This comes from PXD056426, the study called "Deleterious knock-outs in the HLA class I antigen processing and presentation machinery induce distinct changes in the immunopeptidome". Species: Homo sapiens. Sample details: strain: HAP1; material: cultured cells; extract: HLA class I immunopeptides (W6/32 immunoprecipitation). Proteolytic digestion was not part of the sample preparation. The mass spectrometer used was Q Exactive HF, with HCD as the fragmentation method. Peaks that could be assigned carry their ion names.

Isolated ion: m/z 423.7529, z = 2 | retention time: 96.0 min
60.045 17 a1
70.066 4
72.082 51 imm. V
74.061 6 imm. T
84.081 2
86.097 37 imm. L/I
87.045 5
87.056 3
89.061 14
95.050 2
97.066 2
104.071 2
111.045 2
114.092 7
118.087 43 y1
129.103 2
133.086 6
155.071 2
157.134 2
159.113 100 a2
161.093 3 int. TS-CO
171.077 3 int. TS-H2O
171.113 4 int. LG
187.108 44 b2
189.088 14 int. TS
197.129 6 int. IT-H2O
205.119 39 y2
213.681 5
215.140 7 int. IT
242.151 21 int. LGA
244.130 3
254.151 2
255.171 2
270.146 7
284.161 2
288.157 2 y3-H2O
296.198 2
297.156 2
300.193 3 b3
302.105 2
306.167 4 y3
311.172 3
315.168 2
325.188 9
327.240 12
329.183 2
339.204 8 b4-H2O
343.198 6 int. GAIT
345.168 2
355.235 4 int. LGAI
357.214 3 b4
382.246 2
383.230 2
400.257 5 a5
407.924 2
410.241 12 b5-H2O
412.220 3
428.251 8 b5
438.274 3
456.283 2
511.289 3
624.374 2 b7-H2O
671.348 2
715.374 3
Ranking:
  SVLGAITSV (more likely than not)
  LTAAATLSV (less likely)
The evidence is split between these peptides.